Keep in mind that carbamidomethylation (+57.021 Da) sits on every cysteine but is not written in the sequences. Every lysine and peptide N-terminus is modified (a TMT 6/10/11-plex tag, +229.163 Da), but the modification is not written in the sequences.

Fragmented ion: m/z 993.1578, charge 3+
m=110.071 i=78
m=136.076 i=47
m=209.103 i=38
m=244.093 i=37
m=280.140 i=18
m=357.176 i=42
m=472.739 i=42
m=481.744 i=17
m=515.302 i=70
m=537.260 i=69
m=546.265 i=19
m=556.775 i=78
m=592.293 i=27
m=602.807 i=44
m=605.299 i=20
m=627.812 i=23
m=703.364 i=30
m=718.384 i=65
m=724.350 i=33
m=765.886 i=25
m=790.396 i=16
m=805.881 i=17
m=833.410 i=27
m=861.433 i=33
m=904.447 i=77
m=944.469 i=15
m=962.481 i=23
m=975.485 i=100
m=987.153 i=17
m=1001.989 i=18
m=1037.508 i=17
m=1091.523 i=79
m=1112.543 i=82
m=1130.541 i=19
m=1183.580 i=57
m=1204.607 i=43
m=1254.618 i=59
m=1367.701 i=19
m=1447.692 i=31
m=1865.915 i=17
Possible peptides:
1) GIDGMSATEIQDYLAAHAADLNTSAGR	99%
Modified residues: only the fixed ones; Share of listed intensity explained: 85%; Observed mass: 2976.452 Da
Fragment ions: 110.071 H immonium | 136.076 Y immonium | 209.103 internal AH | 244.093 internal QD | 280.140 internal AAH | 357.176 internal IQD | 515.302 b3 | 556.775 y11 2+ | 592.293 y12 2+ | 605.299 y6 | 627.812 y13 2+ | 703.364 b5 | 718.384 y7 | 765.886 y15 2+ | 790.396 b6 | 833.410 y8 | 861.433 b7 | 904.447 y9 | 944.469 b8-H2O | 962.481 b8 | 975.485 y10 | 987.153 p-H2O 3+ | 1001.989 b17 2+ | 1037.508 b18 2+ | 1091.523 b9 | 1112.543 y11 | 1130.541 b20 2+ | 1183.580 y12 | 1204.607 b10 | 1254.618 y13 | 1367.701 y14 | 1447.692 b12 | 1865.915 b16

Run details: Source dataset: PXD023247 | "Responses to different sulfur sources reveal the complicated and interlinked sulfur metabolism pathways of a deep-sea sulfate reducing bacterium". Derived from Oceanidesulfovibrio marinus. The sample: run type: fraction series; strain: CS1; material: cells. Protease used: trypsin. The peptide ions were fragmented by HCD; the mass spectrometer was Q Exactive Plus.